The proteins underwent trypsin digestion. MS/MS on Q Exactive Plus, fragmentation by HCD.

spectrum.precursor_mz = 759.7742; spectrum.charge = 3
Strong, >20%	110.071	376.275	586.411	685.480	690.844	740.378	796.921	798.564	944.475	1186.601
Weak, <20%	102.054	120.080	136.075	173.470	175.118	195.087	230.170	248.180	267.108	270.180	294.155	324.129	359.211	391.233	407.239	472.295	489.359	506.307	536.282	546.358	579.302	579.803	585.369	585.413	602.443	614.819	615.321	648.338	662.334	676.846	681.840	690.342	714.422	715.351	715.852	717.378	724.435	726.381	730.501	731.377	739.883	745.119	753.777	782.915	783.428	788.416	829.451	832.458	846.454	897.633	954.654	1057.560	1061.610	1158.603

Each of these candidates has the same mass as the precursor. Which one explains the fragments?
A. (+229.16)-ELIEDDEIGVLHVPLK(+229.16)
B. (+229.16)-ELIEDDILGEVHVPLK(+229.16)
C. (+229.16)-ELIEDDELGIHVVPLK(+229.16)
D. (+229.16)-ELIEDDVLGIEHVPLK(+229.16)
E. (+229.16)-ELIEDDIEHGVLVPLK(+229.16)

Result: E, (+229.16)-ELIEDDIEHGVLVPLK(+229.16). In terms of matched b and y ions, the counts are 13 for A, 12 for B, 13 for C, 11 for D and 20 for E.

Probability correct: 99%
Assignments: imm E = 102.054, imm H = 110.071, int HG = 195.087, intact tag = 230.170, int EH = 267.108, int GVL = 270.180, int HGV = 294.155, int EHG = 324.129, b1 = 359.211, y1 = 376.275, int HGVL = 407.239, b2 = 472.295, y2 = 489.359, y8(2+) = 546.358, y3 = 586.411, b9(2+) = 662.334, b10-H2O(2+) = 681.840, y4 = 685.480, b10(2+) = 690.844, b4 = 714.422, b11-H2O(2+) = 731.377, b11(2+) = 740.378, precursor-H2O(3+) = 753.777, b12(2+) = 796.921, y5 = 798.564, b5 = 829.451, b13(2+) = 846.454, y6 = 897.633, b6 = 944.475, y7 = 954.654, b7 = 1057.560, a8 = 1158.603, b8 = 1186.601